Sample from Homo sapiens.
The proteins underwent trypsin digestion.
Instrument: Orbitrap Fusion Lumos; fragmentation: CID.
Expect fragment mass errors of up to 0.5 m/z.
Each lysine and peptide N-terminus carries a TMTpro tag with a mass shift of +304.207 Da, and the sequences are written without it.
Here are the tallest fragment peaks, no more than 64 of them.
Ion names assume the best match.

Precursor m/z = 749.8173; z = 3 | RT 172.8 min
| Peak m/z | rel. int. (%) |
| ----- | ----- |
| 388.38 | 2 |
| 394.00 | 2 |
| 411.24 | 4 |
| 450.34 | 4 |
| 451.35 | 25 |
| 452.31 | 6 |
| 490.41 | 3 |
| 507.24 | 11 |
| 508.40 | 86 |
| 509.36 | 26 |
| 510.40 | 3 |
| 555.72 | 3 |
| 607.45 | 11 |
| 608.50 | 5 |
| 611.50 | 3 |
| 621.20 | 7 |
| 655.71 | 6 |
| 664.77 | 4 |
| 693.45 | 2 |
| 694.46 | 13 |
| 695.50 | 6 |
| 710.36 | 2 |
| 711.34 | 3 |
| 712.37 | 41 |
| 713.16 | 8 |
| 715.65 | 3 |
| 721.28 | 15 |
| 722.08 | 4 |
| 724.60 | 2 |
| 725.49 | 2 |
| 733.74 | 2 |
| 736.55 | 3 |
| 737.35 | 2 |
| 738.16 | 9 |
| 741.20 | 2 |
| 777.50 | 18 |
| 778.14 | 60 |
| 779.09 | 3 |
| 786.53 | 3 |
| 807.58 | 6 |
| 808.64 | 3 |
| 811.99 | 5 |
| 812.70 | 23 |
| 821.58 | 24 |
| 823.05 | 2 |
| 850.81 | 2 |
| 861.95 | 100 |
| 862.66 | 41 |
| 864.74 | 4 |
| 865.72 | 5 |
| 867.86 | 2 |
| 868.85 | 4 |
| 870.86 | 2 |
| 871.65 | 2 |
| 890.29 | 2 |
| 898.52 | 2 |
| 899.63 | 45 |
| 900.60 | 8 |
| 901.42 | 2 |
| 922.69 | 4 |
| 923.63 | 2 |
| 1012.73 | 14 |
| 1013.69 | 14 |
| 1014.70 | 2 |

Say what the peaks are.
{"451.35": "y1", "508.40": "y2", "607.45": "y3", "694.46": "y4", "807.58": "y5", "715.65": "b4", "786.53": "b5", "899.63": "b6", "1012.73": "b7", "721.28": "b11^2", "777.50": "b12^2", "452.31": "y1 13C", "509.36": "y2 13C", "608.50": "y3 13C", "695.50": "y4 13C", "808.64": "y5 13C", "900.60": "b6 13C"}

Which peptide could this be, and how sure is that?
AILLAILPMSLLSVGK
How sure: almost certain, 99%

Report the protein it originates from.
Dolichyl pyrophosphate Glc1Man9GlcNAc2 alpha-1,3-glucosyltransferase (ALG8, Q9BVK2), residues 384 to 399.